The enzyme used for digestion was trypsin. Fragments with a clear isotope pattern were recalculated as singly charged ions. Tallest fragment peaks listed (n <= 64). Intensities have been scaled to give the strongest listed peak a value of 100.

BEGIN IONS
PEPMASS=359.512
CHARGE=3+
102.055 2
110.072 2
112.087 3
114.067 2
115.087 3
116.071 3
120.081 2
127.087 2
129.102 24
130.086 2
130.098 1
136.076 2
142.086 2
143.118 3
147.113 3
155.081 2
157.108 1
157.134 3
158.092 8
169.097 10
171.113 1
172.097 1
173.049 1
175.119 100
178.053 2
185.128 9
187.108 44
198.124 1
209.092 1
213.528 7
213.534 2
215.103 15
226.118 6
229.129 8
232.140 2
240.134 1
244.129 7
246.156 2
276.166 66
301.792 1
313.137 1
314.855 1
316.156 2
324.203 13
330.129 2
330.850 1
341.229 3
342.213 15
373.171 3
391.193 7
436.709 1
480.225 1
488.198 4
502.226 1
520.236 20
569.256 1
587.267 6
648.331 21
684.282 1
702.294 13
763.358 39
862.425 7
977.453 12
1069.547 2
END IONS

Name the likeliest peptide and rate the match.
VDVDKEDTR 0.99

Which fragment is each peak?
175.119: y1, 276.166: y2, 391.193: y3, 520.236: y4, 648.331: y5, 763.358: y6, 862.425: y7, 977.453: y8, 215.103: b2, 157.108: y1-18, 158.092: y1-17, 502.226: y4-18, 316.156: y5-17(2+), 480.225: y8-18(2+), 187.108: a2, 244.129: internal DK, 330.129: internal DVD, 373.171: internal DKE, 488.198: internal DKED, 102.055: Imm-E, 112.087: Imm-R-17

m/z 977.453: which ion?
m/z 977.453: y8, the last 8 residues (DVDKEDTR), charge 1+.